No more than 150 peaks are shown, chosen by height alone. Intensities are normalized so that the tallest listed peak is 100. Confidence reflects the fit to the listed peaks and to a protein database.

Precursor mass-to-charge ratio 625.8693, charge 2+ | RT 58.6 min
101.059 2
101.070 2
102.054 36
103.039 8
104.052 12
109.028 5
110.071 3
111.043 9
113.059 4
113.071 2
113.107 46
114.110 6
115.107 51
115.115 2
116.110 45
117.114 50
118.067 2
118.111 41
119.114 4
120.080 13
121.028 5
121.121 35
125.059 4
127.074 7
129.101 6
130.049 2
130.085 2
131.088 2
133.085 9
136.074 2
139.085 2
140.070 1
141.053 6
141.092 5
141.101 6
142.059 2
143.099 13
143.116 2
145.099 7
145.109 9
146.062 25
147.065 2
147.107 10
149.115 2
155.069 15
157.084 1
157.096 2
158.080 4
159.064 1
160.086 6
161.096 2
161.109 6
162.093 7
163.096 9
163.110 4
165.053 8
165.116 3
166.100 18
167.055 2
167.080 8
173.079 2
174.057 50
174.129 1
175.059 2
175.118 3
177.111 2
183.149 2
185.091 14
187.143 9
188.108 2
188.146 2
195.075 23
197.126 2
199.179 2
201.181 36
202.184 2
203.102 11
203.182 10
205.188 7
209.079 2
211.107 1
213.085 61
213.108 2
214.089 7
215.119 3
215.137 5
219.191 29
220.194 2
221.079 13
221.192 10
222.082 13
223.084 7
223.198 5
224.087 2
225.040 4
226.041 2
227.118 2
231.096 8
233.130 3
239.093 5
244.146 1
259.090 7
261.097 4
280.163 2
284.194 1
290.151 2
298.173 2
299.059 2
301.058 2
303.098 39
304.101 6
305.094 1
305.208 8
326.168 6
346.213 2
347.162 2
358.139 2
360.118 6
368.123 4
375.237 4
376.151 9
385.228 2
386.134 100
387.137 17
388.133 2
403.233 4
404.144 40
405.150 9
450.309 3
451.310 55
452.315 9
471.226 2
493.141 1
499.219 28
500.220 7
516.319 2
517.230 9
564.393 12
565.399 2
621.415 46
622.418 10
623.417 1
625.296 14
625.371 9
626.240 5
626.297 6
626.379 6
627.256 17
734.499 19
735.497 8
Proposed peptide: [+42.0106]-METLLGIK[+304.2054] (prob. 50%); alternatively [+42.0106]-METILGIK[+304.2054] (prob. 50%)
The sequence fits with Ile and with Leu.
Precursor neutral mass: 1249.724 Da
Assigned peaks under the best match: 451.310: y1 +K[+304.2054]; 564.393: y2 +I; 621.415: y3 +G; 734.499: y4 +L; 174.057: b1 +[+42.0106]-M; 303.098: b2 +E; 404.144: b3 +T; 517.230: b4 +L; 386.134: b3-H2O; 499.219: b4-H2O; 146.062: a1; 376.151: a3; 187.143: int(TL-CO); 197.126: int(TL-H2O); 203.102: int(ET-CO); 213.085: int(ET-H2O); 215.137: int(TL); 231.096: int(ET); 284.194: int(LLG); 102.054: imm. E; 104.052: imm. M; 305.208: tag ion; 113.107: tag reporter; 114.110: tag reporter; 115.107: tag reporter; 115.115: tag reporter; 116.110: tag reporter; 117.114: tag reporter; 118.111: tag reporter; 119.114: tag reporter; 121.121: tag reporter; 147.065: a1 M+1; 175.059: b1 M+1; 188.146: int(TL-CO) M+1; 214.089: int(ET-H2O) M+1; 304.101: b2 M+1; 387.137: b3-H2O M+1; 405.150: b3 M+1; 452.315: y1 M+1; 500.220: b4-H2O M+1; 565.399: y2 M+1; 622.418: y3 M+1; 623.417: y3 M+2; 735.497: y4 M+1

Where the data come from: Sampled organism(s): Drosophila melanogaster. Peptides were produced with trypsin as the protease. Mass spectrometer Q Exactive HF, fragmentation HCD.